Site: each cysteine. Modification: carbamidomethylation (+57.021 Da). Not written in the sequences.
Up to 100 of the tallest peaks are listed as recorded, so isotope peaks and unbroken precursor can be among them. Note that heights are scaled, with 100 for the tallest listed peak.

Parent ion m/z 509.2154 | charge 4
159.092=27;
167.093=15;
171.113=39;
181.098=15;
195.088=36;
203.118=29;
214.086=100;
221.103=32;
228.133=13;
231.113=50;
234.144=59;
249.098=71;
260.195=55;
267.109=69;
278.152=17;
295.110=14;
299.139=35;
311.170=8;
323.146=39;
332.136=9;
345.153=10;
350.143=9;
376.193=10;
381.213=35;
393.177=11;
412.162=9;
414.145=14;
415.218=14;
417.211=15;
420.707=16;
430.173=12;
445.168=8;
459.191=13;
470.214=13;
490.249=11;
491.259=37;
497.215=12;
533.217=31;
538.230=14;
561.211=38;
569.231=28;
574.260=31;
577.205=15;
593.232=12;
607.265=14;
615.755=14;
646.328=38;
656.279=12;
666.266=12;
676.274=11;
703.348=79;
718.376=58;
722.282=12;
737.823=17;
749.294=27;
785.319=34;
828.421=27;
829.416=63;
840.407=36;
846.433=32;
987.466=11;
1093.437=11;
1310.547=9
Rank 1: FM[+15.9949]EHYYCFHGHQFSK (0.99)
Modified residues: oxidation on M2; Molecular formula: C94H120N24O24S2; Theoretical neutral mass: 2032.8349 Da; Precursor mass error: -1.2 ppm; Matched intensity: 35%; Backbone bonds with an ion: 8 of 14; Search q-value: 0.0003; Taxon: Salmo salar; Precursor neutral mass: 2032.832 Da; Order taken from the database: F1-M2, E3-H4, C7-F8, H11-Q12, S14-K15
What each peak is: 703.348: y6, 234.144: y2, 231.113: b2-CH4SO, 323.146: int. GHQ, 561.211: b4, 646.328: y5, 491.259: y4-H2O, 840.407: y7, 381.213: y3, 533.217: a4, 574.260: y9^2, 420.707: y7^2, 577.205: int. M[+15.9949]EHY, 295.110: b2, 414.145: int. M[+15.9949]EH, 470.214: int. GHQF, 497.215: b4-CH4SO, 593.232: int. EHYY, 430.173: int. EHY, 412.162: int. EHY-H2O

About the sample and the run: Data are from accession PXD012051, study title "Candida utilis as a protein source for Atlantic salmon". Sample origin: Salmo salar. Atlantic salmon were fed a fishmeal control diet or diets with soybean meal and/or Candida utilis yeast to study distal intestine responses and plasma proteome changes. Plasma from four fish per diet (fishmeal, soybean meal, soybean meal plus 200 g/kg C. utilis, fishmeal plus 200 g/kg C. utilis) was sampled after 30 days of feeding and analysed by label-free proteomics. Conditions of this sample: material: blood plasma. Proteins were cut into peptides with trypsin. Which instrument? Q Exactive.